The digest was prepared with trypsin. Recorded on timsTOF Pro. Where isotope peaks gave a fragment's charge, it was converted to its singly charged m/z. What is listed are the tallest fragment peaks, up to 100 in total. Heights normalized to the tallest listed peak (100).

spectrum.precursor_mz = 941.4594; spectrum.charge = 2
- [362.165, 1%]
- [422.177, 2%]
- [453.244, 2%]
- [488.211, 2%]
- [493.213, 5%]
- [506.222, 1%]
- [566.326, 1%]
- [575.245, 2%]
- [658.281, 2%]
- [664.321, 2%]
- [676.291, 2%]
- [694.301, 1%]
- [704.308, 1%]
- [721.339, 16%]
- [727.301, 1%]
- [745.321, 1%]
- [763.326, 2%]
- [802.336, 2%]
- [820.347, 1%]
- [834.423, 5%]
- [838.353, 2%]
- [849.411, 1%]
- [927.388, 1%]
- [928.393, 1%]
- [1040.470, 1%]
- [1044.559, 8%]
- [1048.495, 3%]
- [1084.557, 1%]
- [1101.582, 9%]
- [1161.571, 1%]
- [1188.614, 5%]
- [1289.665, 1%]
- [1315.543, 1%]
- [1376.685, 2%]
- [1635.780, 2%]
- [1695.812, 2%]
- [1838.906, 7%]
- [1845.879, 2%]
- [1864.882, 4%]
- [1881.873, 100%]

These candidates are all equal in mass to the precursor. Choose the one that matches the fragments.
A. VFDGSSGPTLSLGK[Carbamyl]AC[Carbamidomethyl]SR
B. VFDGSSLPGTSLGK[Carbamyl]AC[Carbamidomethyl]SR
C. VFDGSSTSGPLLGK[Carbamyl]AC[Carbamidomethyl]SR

Candidate C, VFDGSSTSGPLLGK[Carbamyl]AC[Carbamidomethyl]SR. Matches among the b and y ions: 12 for A, 12 for B and 17 for C.

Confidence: probable
Ion assignments:
- 362.17: b3
- 422.18: y3
- 488.21: b5-H2O
- 493.21: y4
- 506.22: b5
- 575.25: b6-H2O
- 664.32: y5
- 676.29: b7-H2O
- 694.30: b7
- 704.31: y6-NH3
- 721.34: y6
- 763.33: b8-H2O
- 820.35: b9-H2O
- 834.42: y7
- 838.35: b9
- 1044.56: y9
- 1048.50: b11
- 1084.56: y10-NH3
- 1101.58: y10
- 1161.57: b12
- 1188.61: y11
- 1289.67: y12
- 1376.69: y13
- 1635.78: y16